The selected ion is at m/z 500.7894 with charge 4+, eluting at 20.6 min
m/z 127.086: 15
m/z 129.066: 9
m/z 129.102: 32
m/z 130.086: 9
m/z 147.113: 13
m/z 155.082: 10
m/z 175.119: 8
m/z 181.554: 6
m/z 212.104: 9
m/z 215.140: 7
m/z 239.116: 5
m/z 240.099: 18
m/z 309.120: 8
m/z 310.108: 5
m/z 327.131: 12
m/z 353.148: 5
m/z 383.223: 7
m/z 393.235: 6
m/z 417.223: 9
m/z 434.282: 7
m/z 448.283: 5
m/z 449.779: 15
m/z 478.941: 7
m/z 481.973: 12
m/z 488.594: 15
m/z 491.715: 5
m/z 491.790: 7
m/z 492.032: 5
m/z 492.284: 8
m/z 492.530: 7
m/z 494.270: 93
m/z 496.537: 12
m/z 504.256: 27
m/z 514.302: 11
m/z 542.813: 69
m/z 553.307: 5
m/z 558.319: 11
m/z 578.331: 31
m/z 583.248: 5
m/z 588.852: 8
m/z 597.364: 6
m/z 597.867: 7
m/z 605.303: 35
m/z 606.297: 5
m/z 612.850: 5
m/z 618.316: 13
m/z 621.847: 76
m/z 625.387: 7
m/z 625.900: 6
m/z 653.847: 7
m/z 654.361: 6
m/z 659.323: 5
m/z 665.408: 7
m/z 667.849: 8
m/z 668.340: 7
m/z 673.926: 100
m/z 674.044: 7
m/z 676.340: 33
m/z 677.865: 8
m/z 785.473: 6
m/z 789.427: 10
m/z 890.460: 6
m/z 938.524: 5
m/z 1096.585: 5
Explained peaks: 175.119: y1 +R, 417.223: y3 +QN, 504.256: y4 +S, 605.303: y5 +T, 676.340: y6 +A, 789.427: y7 +I, 890.460: y8 +T, 553.307: y10 2+ +SK, 448.283: b8 2+, 491.790: b9 2+ +S, 659.323: y6-NH3, 383.223: b7-NH3 2+, 597.364: b11-H2O 2+, 496.537: p-NH3 4+, 597.867: b11-H2O 2+ isotope
Possible sequences:
1. KIRAAQNISKTIATSQNR, probability 0.99
Calculated monoisotopic mass: 1999.1287 Da; Mass error: -0.1 ppm; Share of listed intensity explained: 19%; Bond coverage: 9 of 17; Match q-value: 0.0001; Source protein: Prohibitin-2 (PHB2, Q99623); Residues: 253-270; Order taken from the database: K1-I8, Q16-N17

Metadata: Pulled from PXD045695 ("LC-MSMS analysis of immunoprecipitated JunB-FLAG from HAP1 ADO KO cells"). Biological source: Homo sapiens. Flag-Trap immunoprecipitation of JUNB-FLAG, on-bead reduction (DTT), alkylation (chloroacetamide), overnight Arg-C digestion, C18 desalting; nanoLC (Ultimate 3000, EASY-spray) coupled to Orbitrap Eclipse, label-free DDA. Conditions of this sample: strain: HAP1; material: cells; genotype: ADO knockout, transfected with JUNB-FLAG plasmid; health: chronic myelogenous leukemia derived cell line; treatment: non-targeting control siRNA; dose: 25 nM siRNA; medium: IMDM; extract: JUNB-FLAG immunoprecipitation (Flag-Trap), Arg-C digest. Instrument: Orbitrap Eclipse; fragmentation: HCD.